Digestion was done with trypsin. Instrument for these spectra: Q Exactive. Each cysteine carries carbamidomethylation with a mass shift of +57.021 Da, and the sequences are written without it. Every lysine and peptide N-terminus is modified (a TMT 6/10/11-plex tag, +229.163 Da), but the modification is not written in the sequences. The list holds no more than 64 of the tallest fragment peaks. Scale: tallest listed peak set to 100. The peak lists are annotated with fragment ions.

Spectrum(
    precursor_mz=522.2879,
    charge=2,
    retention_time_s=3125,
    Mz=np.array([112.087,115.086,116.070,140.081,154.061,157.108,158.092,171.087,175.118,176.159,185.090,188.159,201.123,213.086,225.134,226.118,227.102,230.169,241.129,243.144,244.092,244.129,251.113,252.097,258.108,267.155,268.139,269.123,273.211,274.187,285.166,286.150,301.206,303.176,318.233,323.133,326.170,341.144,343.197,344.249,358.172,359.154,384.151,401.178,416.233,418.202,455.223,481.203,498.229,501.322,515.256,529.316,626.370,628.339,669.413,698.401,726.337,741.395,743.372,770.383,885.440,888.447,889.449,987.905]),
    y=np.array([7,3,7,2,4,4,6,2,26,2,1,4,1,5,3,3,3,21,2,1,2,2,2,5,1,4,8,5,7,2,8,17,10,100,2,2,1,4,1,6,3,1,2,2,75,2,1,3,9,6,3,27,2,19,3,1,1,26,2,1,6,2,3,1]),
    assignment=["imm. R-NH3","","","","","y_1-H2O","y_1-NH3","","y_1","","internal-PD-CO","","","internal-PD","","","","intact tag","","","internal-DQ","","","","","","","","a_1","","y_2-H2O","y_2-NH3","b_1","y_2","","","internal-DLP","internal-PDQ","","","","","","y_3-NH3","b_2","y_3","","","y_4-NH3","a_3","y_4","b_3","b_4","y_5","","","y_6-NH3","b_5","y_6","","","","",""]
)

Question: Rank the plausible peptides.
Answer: {"ADLPDQR": 0.99}

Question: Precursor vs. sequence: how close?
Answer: The deviation from the calculated m/z of 522.2878 is +0.2 ppm.

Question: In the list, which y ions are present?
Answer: y1, y2, y3, y4, y5 and y6.